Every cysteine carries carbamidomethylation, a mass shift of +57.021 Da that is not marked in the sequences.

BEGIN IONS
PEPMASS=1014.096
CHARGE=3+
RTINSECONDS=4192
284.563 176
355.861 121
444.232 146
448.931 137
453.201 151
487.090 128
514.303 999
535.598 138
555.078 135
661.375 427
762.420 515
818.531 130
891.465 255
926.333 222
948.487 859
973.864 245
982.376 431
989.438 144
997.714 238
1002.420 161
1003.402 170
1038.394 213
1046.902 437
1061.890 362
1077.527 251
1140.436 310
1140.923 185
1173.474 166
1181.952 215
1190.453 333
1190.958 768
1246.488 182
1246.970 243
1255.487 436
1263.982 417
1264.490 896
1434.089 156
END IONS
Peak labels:
- y4, 514.303
- y5 +F, 661.375
- y6 +T, 762.420
- y7 +E, 891.465
- y8 +G, 948.487
- y9 +E, 1077.527
- b10, 1190.453
- b17^2, 982.376
- b18^2 +E, 1046.902
- b22^2, 1263.982
- b17-NH3^2, 973.864
- b18-NH3^2, 1038.394
- b22-NH3^2, 1255.487
- b22^2 isotope, 1264.490
Proposed peptide: ADDSREEEEENDDDNSLEGETFPLER, fairly confident, 90%
Backbone bonds with an ion: 7 of 25
Source protein: Striatin-interacting protein 1 (STRIP1, Q5VSL9)
Taxon: Homo sapiens
Stretches of unproven order: A1-E10, N11-L17, P23-R26

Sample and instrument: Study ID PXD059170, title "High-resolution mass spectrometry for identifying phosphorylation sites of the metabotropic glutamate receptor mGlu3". Sampled organism(s): Homo sapiens. Conditions of this sample: strain: HEK293F; material: purified mGlu3-beta-arrestin1-scFv30 protein complex; genotype: co-expression of FLAG-mGlu3, beta-arrestin1-scFv30 and GRK2; medium: SMM293-TII expression medium; time: 48 h post-transfection; extract: Fe-NTA phosphopeptide enrichment of tryptic digest. Digestion: trypsin. The instrument in this experiment was Orbitrap Fusion; ions were fragmented by CID.